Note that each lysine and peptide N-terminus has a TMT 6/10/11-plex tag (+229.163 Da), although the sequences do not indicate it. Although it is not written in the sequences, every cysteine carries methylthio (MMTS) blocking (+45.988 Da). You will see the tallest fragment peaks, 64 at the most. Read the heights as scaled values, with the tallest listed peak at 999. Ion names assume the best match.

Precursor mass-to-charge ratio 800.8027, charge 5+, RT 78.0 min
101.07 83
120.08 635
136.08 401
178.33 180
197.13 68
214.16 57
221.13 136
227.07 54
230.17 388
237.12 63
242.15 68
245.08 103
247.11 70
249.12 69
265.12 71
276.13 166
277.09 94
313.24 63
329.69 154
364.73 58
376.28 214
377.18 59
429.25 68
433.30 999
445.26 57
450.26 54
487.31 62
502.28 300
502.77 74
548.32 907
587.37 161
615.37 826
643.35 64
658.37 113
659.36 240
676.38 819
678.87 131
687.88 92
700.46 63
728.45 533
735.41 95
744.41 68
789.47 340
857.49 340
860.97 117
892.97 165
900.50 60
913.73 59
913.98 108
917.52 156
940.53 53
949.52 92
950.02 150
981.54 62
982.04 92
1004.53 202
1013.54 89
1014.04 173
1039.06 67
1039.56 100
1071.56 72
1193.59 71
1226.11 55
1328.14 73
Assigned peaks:
  101.07 imm Q
  120.08 imm F
  136.08 imm Y
  214.16 int. LQ-CO
  221.13 int. TF-CO
  227.07 int. DE-H2O
  230.17 cleaved tag
  237.12 int. TY-CO
  242.15 int. LQ
  245.08 int. DE
  247.11 int. TY-H2O
  249.12 int. TF
  265.12 int. TY
  276.13 int. FQ
  277.09 int. EM[Oxidation]
  329.69 y4-H2O(2+)
  376.28 y1
  377.18 int. TFQ
  433.30 y2
  445.26 b2
  450.26 y6-H2O(2+)
  487.31 int. EK
  502.28 b3
  548.32 y3
  587.37 a4
  615.37 b4
  658.37 y4-H2O
  659.36 y4-NH3
  676.38 y4
  700.46 a5
  728.45 b5
  789.47 y5
  857.49 b6
  892.97 b11(2+)
  900.50 y6-NH3
  917.52 y6
  940.53 b7-CH4SO
  949.52 b12(2+)
  950.02 b12(2+) M+1
  1004.53 b7
  1013.54 b13(2+)
  1014.04 b13(2+) M+1
  1328.14 b19-NH3(2+)
Peptide matches:
- NTGIIEM[Oxidation]FM[Oxidation]EKLQDEDEGTYTFQIQDGK: 0.99
Mods: oxidation on M7 and oxidation on M9 | Mass error: +0.8 ppm | Intensity explained: 85% | Source protein: Myomesin-1 (Myom1, Q62234) | Taxon: Mus musculus | Residues the ladder does not order: N1-T2, F8-K11, D14-F22

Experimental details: Sample: Mus musculus. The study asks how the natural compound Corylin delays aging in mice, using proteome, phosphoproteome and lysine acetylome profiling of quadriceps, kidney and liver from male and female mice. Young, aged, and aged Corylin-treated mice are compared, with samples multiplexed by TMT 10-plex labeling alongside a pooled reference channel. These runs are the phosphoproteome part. Sample conditions: strain: C57BL/6J; material: quadriceps muscle; extract: TiO2 phosphopeptide enrichment (acetyl-lysine flow-through); sex: male; mixed groups: young, aged, aged + Corylin, pooled reference. The proteins were cleaved with trypsin. The mass spectrometer used for acquisition was Orbitrap Fusion Lumos.